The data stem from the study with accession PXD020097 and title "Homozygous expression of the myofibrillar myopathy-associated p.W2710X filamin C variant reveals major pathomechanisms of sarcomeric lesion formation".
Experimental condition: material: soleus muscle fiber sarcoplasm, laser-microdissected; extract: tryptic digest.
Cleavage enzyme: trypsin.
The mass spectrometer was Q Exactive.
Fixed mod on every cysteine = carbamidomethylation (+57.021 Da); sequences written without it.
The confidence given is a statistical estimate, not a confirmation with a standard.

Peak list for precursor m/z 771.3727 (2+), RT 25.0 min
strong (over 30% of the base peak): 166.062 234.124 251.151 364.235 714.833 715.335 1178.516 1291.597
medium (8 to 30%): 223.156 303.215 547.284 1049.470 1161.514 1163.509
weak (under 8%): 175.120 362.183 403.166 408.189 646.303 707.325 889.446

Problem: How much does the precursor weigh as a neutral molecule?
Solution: 1540.731 Da, found by subtracting 1.00728 from the m/z and multiplying the difference by 2.

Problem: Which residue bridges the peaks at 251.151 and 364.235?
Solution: The peaks are 113.084 apart, matching leucine or isoleucine (L/I) with residue mass 113.084.

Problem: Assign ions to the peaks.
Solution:
m/z 223.156: a2
m/z 251.151: b2
m/z 303.215: y2
m/z 364.235: b3
m/z 403.166: int LEC
m/z 547.284: y4
m/z 646.303: y10++
m/z 714.833: y11++
m/z 715.335: y11++ 13C
m/z 889.446: y7
m/z 1049.470: y8
m/z 1178.516: y9
m/z 1291.597: y10

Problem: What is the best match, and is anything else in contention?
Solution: {"IHLECQVDEDRK": "99%"}

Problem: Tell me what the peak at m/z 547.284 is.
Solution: That peak, m/z 547.284, is y4: the last 4 residues (EDRK), charge 1+.

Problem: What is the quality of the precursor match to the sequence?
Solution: With a calculated m/z of 771.3725, the error comes to +0.3 ppm.

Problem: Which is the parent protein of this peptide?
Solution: Titin (Ttn, A2ASS6), residues 4549 to 4560.